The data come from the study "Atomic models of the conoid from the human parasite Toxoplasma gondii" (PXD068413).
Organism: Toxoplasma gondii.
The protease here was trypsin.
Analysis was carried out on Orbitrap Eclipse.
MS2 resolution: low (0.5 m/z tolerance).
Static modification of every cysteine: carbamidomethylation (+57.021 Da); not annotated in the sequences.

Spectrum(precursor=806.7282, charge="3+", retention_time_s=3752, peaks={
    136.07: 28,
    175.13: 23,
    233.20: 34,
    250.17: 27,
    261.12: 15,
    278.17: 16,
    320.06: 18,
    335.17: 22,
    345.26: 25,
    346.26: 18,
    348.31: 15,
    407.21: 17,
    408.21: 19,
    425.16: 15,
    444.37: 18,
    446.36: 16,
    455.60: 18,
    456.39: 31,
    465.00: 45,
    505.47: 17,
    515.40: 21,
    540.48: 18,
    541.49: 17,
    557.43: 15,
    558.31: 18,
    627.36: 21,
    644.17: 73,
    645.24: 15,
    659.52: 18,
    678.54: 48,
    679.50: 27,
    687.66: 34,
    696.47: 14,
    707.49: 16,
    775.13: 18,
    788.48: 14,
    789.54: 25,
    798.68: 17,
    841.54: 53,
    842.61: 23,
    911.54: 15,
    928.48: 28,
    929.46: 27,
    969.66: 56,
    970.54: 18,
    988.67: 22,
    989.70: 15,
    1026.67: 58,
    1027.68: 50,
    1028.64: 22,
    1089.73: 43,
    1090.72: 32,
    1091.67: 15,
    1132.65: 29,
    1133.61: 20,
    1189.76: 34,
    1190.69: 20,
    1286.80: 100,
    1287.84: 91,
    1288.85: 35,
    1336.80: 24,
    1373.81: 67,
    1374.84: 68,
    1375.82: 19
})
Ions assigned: 175.13: y1 +R | 345.26: y3 +AV | 444.37: y4 +V | 515.40: y5 +A | 678.54: y6 +Y | 841.54: y7 +Y | 969.66: y8 +Q | 1026.67: y9 +G | 1189.76: y10 +Y | 1286.80: y11 +P | 644.17: y11^2+ | 1373.81: y12 +S | 687.66: y12^2+ | 988.67: y18^2+ | 557.43: b6 | 1132.65: b12 | 789.54: b16^2+ | 627.36: b7-17 | 928.48: b10-18 | 136.07: imm Y | 679.50: y6 isotope | 842.61: y7 isotope | 970.54: y8 isotope | 1133.61: b12 isotope | 1190.69: y10 isotope | 1287.84: y11 isotope
Top candidate: QAATANSSQSVSPYGQYYAVAVR - 0.99
Modified residues: none
Calculated mass: 2417.1612 Da
Share of listed intensity explained: 53%
Backbone bonds with an ion: 13 of 22
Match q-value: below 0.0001
Source protein: Zinc finger (CCCH type) motif-containing protein (TGME49_268570, S8GIG3)
Protein positions: 176-198
Species: Toxoplasma gondii